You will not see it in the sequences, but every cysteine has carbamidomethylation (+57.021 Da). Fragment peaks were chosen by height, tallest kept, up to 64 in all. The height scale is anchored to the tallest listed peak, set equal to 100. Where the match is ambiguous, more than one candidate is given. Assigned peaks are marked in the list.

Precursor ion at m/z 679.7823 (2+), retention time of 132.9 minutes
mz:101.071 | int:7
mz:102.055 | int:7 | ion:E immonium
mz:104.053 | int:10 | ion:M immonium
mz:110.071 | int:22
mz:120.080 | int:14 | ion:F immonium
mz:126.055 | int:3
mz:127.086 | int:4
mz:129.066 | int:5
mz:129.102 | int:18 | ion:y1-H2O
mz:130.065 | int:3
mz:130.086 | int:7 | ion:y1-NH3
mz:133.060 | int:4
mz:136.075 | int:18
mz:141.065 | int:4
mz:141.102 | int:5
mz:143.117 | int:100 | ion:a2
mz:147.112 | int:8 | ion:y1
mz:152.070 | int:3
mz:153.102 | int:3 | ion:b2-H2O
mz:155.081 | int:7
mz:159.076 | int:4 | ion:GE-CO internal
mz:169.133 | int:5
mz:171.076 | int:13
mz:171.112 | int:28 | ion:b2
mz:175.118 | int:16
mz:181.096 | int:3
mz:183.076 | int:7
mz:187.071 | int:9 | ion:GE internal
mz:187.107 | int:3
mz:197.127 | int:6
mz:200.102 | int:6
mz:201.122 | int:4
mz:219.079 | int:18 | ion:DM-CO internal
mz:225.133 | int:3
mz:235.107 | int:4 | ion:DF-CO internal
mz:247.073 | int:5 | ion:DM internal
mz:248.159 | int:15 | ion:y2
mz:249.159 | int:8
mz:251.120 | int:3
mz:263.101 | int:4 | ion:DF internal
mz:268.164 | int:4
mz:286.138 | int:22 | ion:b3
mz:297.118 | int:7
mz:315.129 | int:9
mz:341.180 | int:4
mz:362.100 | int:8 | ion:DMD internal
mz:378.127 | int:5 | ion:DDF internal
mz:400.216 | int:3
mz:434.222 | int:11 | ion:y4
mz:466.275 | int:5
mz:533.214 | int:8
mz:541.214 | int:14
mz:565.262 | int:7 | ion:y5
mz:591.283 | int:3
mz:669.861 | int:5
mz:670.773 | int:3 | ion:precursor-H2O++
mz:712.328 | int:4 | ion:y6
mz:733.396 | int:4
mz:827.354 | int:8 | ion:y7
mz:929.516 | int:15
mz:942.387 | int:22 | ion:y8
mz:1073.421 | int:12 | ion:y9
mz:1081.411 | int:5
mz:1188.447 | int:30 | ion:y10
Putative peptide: GIDMDDFMGETK
Probability correct: 0.99
Modified residues: none | Molecular formula: C56H87N13O22S2 | Monoisotopic mass: 1357.5530 Da | Precursor error: -2.2 ppm | Explained intensity: 61% | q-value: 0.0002

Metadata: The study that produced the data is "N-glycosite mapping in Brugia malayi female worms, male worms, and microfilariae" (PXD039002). Organism of origin: Brugia malayi. Conditions of this sample: material: whole worms; time: adult male; treatment: PNGase F deglycosylation in 18O water; extract: total tryptic peptides (no enrichment). Enzyme used for proteolysis: trypsin. The instrument was Q Exactive.